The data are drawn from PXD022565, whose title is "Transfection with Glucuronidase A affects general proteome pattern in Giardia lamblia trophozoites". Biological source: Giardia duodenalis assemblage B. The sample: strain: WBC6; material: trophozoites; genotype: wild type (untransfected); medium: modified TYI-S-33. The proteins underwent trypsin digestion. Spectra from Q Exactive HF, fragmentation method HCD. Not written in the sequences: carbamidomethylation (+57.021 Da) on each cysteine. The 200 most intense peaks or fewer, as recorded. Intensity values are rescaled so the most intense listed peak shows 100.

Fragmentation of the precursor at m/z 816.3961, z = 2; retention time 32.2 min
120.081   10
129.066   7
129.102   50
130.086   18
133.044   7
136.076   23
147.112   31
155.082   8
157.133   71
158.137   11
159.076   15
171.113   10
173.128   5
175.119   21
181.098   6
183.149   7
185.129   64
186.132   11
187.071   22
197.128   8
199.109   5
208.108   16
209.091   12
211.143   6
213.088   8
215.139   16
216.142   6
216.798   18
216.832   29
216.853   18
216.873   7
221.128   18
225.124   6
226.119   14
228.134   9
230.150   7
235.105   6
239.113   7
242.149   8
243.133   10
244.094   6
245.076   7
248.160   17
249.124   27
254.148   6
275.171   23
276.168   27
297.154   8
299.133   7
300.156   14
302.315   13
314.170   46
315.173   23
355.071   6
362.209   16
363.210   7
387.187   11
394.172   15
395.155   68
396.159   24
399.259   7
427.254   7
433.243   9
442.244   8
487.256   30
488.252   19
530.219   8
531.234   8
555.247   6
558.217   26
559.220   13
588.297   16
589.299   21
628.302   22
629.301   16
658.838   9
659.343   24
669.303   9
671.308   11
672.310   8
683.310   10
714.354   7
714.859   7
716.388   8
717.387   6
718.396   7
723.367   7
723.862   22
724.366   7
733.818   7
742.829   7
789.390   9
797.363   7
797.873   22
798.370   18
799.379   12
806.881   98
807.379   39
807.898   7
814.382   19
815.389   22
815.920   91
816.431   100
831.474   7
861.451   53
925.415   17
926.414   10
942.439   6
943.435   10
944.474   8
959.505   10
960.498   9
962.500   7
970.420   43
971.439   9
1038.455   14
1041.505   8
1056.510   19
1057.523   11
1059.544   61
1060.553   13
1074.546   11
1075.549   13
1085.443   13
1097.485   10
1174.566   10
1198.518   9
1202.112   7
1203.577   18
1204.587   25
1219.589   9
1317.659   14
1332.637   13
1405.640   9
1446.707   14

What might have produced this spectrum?
DAIGTDPTPGTMSAGLK
Confidence in the match: 90%

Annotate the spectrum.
{"1059.544": "y11+", "861.451": "y9+", "129.102": "y1-H2O+", "147.112": "y1+", "187.071": "b2+", "589.299": "y6-NH3+", "130.086": "y1-NH3+", "925.415": "b10+", "159.076": "a2+", "300.156": "b3+", "1060.553": "y11+ M+1", "1332.637": "y14+", "926.414": "b10+ M+1", "1174.566": "y12+", "944.474": "y10-H2O+", "714.859": "y15-NH3++", "962.500": "y10+", "807.898": "prec-NH3++", "714.354": "y15-H2O++", "723.367": "y15++", "555.247": "b6-H2O+"}
Further peaks fit a co-eluting peptide: AIEIEDELKTPDGAK (2+, m/z 814.92): b2+ 185.129, y3+ 275.171, b3+ 314.170, b4+ 427.254, y6+ 588.297, y7+ 716.388